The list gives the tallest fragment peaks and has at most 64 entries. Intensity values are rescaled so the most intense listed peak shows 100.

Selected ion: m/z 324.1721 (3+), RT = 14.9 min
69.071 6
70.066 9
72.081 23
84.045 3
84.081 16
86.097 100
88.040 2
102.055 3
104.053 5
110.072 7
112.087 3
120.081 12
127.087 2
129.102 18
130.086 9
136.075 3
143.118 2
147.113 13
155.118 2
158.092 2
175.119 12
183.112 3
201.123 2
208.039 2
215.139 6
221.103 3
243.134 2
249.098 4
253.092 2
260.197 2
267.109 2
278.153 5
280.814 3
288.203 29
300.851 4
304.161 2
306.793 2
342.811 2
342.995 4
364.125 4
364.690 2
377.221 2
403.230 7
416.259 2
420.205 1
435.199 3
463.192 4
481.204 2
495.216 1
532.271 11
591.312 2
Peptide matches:
1) IEHDVVMK (confidence 99%)
Modifications: none
Formula: C42H71N11O13S
Monoisotopic mass: 969.4954 Da
Share of listed intensity explained: 62%
Observed mass: 969.494 Da
Order taken from the database: I1-E2
Fragment assignments:
72.081 → V immonium
84.045 → E-H2O immonium
84.081 → K-NH3 immonium
86.097 → L/I immonium
88.040 → D immonium
102.055 → E immonium
104.053 → M immonium
110.072 → H immonium
129.102 → y1-H2O
130.086 → y1-NH3
147.113 → y1
215.139 → a2
243.134 → b2
249.098 → int. EH-H2O
253.092 → int. HD
267.109 → int. EH
278.153 → y2
364.690 → y6^2+
377.221 → y3
420.205 → y7-H2O^2+
481.204 → int. EHDV
495.216 → b4
591.312 → y5

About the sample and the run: Organism(s): Homo sapiens. Experimental condition: method: Orbitrap Fusion Lumos, label-free. Peptides were produced with trypsin as the protease. Precursor fragmentation: HCD.